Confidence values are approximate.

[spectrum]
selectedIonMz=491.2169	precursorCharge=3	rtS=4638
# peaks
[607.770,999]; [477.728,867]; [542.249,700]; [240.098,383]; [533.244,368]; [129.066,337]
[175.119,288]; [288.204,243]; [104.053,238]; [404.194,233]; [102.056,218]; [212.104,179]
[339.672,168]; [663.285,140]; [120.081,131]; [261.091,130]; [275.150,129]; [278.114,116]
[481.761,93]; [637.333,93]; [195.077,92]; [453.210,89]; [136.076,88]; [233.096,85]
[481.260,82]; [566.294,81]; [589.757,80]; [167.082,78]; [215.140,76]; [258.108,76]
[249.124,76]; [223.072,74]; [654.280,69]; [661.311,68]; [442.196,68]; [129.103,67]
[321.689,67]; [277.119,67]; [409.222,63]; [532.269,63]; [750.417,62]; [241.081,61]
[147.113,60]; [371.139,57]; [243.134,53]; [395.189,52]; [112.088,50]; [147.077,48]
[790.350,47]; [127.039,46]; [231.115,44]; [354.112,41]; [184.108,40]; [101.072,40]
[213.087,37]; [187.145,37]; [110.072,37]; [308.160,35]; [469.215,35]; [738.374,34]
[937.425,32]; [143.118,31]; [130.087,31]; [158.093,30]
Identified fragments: y9++ 607.770, y7++ 477.728, y8++ 542.249, b2-H2O 240.098, y8-H2O++ 533.244, y1 175.119, Imm-M 104.053, y6++ 404.194, a1 102.056, y5++ 339.672, y10-NH3++ 663.285, Imm-F 120.081, int ME 261.091, y4++ 275.150, int ME-CO 233.096, b2 258.108, int EF-CO 249.124, y5-NH3 661.311, int EF 277.119, y4-NH3 532.269, b2-NH3 241.081, b3-H2O 371.139, y6-H2O++ 395.189, Imm-R-NH3 112.088, y6-NH3 790.350, Imm-Q 101.072, y7-NH3++ 469.215, y7-NH3 937.425, y1-NH3 158.093
Suggested sequence: EQMEFEESMRR
ID confidence: near certain
Theoretical neutral mass: 1470.6231 Da; Error: +3.9 ppm; Intensity explained: 68%; Backbone bonds with an ion: 7 of 10; Protein: Dedicator of cytokinesis protein 2 (DOCK2, Q92608); Protein positions: 762-772; Observed mass: 1470.629 Da; Order taken from the database: E1-Q2, S8-R10

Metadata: The sample material stems from Homo sapiens. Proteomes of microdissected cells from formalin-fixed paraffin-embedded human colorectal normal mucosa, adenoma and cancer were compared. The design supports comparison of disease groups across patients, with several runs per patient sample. The digestion used trypsin. Fragmentation mode: HCD.